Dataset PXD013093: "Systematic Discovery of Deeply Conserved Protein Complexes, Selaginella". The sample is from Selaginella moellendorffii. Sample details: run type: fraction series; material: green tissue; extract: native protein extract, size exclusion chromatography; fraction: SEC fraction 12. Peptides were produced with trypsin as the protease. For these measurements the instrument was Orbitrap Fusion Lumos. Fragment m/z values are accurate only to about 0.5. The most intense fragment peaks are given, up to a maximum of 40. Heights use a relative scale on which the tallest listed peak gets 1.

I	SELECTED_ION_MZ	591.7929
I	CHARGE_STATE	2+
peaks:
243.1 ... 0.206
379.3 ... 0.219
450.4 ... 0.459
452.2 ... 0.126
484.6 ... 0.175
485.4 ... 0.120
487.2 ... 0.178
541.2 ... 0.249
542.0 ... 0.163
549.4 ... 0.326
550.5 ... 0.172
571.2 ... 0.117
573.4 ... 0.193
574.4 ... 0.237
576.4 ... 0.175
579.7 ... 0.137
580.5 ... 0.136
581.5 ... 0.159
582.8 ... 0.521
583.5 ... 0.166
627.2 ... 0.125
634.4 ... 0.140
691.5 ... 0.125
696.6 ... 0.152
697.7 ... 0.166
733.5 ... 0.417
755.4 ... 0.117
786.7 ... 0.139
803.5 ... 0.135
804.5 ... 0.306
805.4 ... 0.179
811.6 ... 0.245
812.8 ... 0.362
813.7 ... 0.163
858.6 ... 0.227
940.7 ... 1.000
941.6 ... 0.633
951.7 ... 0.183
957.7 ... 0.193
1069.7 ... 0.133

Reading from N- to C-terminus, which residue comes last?
Arginine (R).

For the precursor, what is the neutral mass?
From (m/z − 1.00728) × 2 we get 1181.571 Da.

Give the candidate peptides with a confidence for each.
IEEDFVAFGR, 0.99

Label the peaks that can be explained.
243.1 [b2], 379.3 [y3], 450.4 [y4], 487.2 [b4], 549.4 [y5], 582.8 [precursor-H2O++], 634.4 [b5], 696.6 [y6], 733.5 [b6], 804.5 [b7], 805.4 [b7 iso1], 811.6 [y7], 940.7 [y8], 941.6 [y8 iso1], 951.7 [b8], 1069.7 [y9]